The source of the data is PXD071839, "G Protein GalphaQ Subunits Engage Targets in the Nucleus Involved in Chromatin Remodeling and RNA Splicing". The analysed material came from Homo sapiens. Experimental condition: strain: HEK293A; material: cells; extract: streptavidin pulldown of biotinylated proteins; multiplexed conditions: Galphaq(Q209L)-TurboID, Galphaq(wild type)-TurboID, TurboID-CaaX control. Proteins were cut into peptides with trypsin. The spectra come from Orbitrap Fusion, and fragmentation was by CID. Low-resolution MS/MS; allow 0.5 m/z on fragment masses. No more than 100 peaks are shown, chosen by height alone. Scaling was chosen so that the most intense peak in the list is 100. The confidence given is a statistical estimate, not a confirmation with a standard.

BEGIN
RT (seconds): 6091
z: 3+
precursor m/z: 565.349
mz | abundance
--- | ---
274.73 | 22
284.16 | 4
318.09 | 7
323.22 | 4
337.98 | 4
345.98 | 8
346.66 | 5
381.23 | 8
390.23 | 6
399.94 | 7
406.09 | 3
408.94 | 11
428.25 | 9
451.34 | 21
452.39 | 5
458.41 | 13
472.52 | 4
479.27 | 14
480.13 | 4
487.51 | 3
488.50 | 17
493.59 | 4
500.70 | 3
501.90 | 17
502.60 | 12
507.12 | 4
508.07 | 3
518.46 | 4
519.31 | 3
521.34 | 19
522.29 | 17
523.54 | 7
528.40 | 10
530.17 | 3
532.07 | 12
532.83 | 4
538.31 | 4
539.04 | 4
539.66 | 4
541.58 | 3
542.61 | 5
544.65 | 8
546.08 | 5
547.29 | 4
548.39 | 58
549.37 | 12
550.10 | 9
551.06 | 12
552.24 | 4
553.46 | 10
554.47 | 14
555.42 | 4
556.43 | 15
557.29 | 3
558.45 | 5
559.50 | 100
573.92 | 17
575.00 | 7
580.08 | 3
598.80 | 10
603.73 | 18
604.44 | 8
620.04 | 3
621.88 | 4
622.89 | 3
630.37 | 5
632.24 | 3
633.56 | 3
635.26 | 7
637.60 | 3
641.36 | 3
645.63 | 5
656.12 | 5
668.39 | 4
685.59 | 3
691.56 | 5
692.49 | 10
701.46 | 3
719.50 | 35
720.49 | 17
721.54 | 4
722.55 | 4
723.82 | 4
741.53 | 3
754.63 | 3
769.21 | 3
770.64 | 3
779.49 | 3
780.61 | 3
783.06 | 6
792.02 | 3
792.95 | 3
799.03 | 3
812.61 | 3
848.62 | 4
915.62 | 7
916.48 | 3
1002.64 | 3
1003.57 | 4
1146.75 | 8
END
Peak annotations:
y1: 451.34
y2: 548.39
y2 2+: 274.73
y4: 692.49
y5: 779.49
y7 2+: 488.50
b4: 719.50
b5 2+: 408.94
b6: 915.62
b6 2+: 458.41
b7: 1002.64
b7 2+: 501.90
b9: 1146.75
b9 2+: 573.92
y7-H2O 2+: 479.27
b8-H2O 2+: 521.34
p-H2O 3+: 559.50
y1 13C: 452.39
y2 13C: 549.37
b4 13C: 720.49
b6 13C: 916.48
Peptide matches:
1. (tmtpro)-TITVPVSGSPK(tmtpro), near certain, 99%
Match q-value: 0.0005 | Protein: BRCA2-interacting transcriptional repressor EMSY (EMSY, Q7Z589) | Protein positions: 230-240 | Neutral mass: 1693.025 Da